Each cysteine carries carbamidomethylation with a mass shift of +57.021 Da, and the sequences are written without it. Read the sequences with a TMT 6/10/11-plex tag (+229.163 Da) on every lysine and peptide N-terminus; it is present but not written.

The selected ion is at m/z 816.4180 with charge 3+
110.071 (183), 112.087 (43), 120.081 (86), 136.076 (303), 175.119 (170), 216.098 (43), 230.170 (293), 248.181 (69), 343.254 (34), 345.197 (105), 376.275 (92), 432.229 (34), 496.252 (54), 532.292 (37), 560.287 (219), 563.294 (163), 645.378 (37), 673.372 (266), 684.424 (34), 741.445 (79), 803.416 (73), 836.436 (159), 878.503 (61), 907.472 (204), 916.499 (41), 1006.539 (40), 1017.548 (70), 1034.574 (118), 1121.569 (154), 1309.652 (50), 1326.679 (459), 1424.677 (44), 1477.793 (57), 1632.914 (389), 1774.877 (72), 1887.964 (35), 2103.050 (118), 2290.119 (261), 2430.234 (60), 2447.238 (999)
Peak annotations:
175.119  y1 +R
563.294  y5
1034.574  y9
1326.679  y11 +YE
1774.877  y15
1887.964  y16 +L
2103.050  y18 +SQ
345.197  b1 +D
432.229  b2 +S
560.287  b3 +Q
673.372  b4 +L
836.436  b5 +Y
907.472  b6 +A
1006.539  b7 +V
1121.569  b8 +D
803.416  y7-NH3
916.499  y8-NH3
1017.548  y9-NH3
1309.652  y11-NH3
1424.677  y12-NH3
532.292  a3
645.378  a4
2447.238  precursor
216.098  SQ internal
112.087  R-NH3 immonium
120.081  F immonium
136.076  Y immonium
230.170  whole tag
Best hit: DSQLYAVDYETLTRPFSGR, 99%
Formula: C106[13C]4H168N27[15N]O35; Precursor mass error: -0.4 ppm; Intensity explained: 76%; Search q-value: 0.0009; Source protein: Small ribosomal subunit protein mS34 (MRPS34, P82930); Protein positions: 30-48; Precursor neutral mass: 2446.232 Da; Order taken from the database: Y9-E10, T11-R14, P15-G18

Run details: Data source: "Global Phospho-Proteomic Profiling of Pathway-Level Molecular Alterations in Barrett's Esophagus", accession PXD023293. Derived from Homo sapiens. Sample conditions: material: esophageal biopsy; multiplexed: Barrett's esophagus, paired adjacent normal and non-Barrett's control biopsies. Protease: trypsin. The instrument in this experiment was Q Exactive HF-X. The peak lists were processed by MaxQuant, which moves fragments of known charge to their 1+ m/z.